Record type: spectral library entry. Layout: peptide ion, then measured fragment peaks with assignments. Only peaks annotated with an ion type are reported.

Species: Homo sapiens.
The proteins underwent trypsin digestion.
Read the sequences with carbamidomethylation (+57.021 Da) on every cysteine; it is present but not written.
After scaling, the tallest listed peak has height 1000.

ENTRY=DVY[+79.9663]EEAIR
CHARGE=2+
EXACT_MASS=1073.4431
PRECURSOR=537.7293
MZ abundance ion
288.202 40 y2
359.237 66 y3
470.273 135 y4-H2O
480.222 91 y7^2+
488.284 128 y4
599.316 68 y5-H2O
600.293 23 y5-NH3
617.323 374 y5
860.354 1000 y6
//
Reliability: 0.99

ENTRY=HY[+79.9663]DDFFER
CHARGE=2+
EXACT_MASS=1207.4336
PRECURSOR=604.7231
MZ abundance ion
353.098 325 a2
381.092 538 b2
451.227 202 y3
496.120 243 b3
595.720 265 precursor-H2O^2+
598.297 1000 y4
611.151 848 b4
713.325 261 y5
730.221 138 a5
758.215 239 b5
828.356 749 y6
905.284 155 b6
1034.328 187 b7
1071.381 875 y7
//
Reliability: 0.99